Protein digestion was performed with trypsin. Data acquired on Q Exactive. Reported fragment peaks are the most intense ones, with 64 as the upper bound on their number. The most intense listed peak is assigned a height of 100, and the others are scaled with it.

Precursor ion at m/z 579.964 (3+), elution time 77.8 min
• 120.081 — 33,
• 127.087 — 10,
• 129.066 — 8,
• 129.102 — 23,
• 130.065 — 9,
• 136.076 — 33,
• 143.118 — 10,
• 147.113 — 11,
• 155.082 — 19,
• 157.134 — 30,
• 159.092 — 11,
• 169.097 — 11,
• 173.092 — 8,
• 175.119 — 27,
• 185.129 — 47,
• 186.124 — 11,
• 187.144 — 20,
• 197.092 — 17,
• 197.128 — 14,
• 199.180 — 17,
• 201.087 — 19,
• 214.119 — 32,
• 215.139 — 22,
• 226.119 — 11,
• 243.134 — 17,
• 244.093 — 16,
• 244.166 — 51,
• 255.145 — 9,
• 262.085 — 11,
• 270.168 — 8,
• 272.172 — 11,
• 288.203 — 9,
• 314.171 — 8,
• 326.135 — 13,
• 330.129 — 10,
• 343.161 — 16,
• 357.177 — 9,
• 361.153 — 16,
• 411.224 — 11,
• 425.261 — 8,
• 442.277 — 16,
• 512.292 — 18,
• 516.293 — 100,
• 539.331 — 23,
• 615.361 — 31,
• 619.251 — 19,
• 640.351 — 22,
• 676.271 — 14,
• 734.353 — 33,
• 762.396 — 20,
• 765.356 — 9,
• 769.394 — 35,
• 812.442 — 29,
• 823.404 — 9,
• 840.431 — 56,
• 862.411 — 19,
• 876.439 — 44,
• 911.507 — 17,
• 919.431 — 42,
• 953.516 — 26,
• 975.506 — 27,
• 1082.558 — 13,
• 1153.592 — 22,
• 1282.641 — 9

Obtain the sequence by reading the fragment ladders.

A neutral mass of 1736.870 Da follows from the precursor at m/z 579.964 with charge 3+.

y ions in order from the C-terminus, measured from water plus a proton (19.018):
y1 175.119: +156.101 = R
y2 288.203: +113.084 = L/I
y3 425.261: +137.058 = H
y4 512.292: +87.031 = S
y5 640.351: +128.059 = Q
y6 769.394: +129.043 = E
y7 840.431: +71.037 = A
y8 953.516: +113.085 = L/I
y9 1082.558: +129.042 = E
y10 1153.592: +71.034 = A
y11 1282.641: +129.049 = E
Intact peptide (MH+) less the final y ion: 455.24 = an unread stretch

With a proton (1.007) as the starting point, the b ladder from the N-terminus reads:
b2 214.119: +213.112 = a gap, perhaps G + R, or N + V
b3 343.161: +129.042 = E

Joining the ladders at b 343.161 and y 1282.641: 113.08 = L/I

Putting the steps together: {213.112}ELEAELAEQSHLR. This is not a full sequence. Each L may be isoleucine.

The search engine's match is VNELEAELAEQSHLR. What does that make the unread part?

- VN: calculated 213.111, observed 213.112
The whole peptide comes to 1736.869 Da, against 1736.870 measured.

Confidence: 99%
Assignments: 175.12 [y1] | 186.12 [a2] | 197.09 [b2-NH3] | 214.12 [b2] | 288.20 [y2] | 314.17 [LEA internal] | 326.14 [b3-NH3] | 330.13 [EAE internal] | 343.16 [b3] | 357.18 [NEL internal] | 425.26 [y3] | 512.29 [y4] | 640.35 [y5] | 769.39 [y6] | 823.40 [y7-NH3] | 840.43 [y7] | 953.52 [y8] | 1082.56 [y9] | 1153.59 [y10] | 1282.64 [y11]